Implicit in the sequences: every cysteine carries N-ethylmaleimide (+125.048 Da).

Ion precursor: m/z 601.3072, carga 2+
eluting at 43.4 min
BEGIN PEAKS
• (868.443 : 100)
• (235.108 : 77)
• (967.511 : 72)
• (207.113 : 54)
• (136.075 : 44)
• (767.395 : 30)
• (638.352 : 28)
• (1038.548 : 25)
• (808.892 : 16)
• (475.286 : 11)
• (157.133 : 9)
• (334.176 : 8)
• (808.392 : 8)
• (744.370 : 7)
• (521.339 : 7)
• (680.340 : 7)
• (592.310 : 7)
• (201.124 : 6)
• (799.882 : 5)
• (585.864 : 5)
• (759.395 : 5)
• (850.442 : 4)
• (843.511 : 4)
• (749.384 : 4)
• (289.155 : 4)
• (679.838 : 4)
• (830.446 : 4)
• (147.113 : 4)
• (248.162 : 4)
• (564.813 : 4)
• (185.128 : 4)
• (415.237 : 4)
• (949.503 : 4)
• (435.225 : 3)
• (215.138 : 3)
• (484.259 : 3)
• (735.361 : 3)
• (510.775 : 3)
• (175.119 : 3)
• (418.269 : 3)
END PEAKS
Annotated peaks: 147.11 -> y1 +K, 248.16 -> y2 +T, 418.27 -> y4 +GL, 475.29 -> y5 +G, 638.35 -> y6 +Y, 767.40 -> y7 +E, 868.44 -> y8 +T, 967.51 -> y9 +V, 484.26 -> y9++, 1038.55 -> y10 +A, 235.11 -> b2 +YA, 334.18 -> b3 +V, 435.23 -> b4 +T, 749.38 -> y7-H2O, 949.50 -> y9-H2O, 510.78 -> y10-H2O++, 207.11 -> a2, 592.31 -> precursor-H2O++, 201.12 -> int VT, 215.14 -> int LT, 136.08 -> Y immonium
Leading candidate: YAVTEYGGLTK (99%)
PTMs: none
Calculated monoisotopic mass: 1200.6027 Da
Error: -2.3 ppm
Matched intensity: 82%
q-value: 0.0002
Order taken from the database: G8-L9

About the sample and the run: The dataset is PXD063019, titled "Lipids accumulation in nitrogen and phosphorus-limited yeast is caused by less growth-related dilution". The study's record names Yarrowia lipolytica and Rhodotorula toruloides. Recorded for this sample: strain: IFO0880; material: cells; method: label-free data-dependent acquisition, Orbitrap Fusion Lumos. The protein sample was treated with trypsin for digestion. Note that fragmentation was by HCD.